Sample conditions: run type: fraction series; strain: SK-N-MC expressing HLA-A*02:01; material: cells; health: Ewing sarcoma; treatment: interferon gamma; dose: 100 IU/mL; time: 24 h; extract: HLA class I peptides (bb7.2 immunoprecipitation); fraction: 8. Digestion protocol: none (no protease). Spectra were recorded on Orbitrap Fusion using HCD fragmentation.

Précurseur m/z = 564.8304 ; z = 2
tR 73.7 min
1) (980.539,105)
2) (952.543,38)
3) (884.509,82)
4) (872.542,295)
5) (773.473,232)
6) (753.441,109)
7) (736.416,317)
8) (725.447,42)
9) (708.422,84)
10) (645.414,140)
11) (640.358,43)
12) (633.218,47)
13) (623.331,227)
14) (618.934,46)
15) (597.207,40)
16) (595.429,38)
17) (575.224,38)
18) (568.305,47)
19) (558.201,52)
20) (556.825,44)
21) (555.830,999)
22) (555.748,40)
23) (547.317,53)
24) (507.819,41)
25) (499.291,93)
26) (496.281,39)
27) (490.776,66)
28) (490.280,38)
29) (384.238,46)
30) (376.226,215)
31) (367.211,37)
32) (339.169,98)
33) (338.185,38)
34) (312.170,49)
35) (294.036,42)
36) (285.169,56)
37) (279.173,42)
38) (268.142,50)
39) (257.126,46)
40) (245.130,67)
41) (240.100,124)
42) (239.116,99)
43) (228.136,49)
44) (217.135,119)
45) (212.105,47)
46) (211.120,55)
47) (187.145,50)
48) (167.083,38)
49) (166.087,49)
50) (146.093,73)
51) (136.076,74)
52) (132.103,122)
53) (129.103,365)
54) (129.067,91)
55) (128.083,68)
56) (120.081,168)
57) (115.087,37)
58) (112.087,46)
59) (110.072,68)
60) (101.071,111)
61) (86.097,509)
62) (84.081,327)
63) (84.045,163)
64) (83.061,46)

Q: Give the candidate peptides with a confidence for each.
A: QQVQRLPFL, probability 0.99

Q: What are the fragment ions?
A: 84.045 is immonium Q-NH3, 86.097 is immonium L/I, 101.071 is a1, 112.087 is immonium R-NH3, 120.081 is immonium F, 132.103 is y1, 217.135 is PF-CO internal, 228.136 is QV internal, 239.116 is b2-H2O, 240.100 is b2-NH3, 245.130 is PF internal, 257.126 is b2, 279.173 is y2, 285.169 is QR internal, 312.170 is b5-NH3(2+), 338.185 is b3-H2O, 339.169 is b3-NH3, 376.226 is y3, 384.238 is VQR internal, 490.280 is b8-H2O(2+), 490.776 is b8-NH3(2+), 499.291 is b8(2+), 555.830 is parent-H2O(2+), 623.331 is b5-NH3, 640.358 is b5, 645.414 is y5, 725.447 is a6, 736.416 is b6-NH3, 753.441 is b6, 773.473 is y6, 872.542 is y7, 980.539 is b8-NH3

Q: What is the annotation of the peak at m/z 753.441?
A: m/z 753.441 corresponds to b6, i.e. the first 6 residues (QQVQRL), charge 1+.

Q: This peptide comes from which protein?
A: Proteasome maturation protein (POMP, Q9Y244), residues 87 to 95.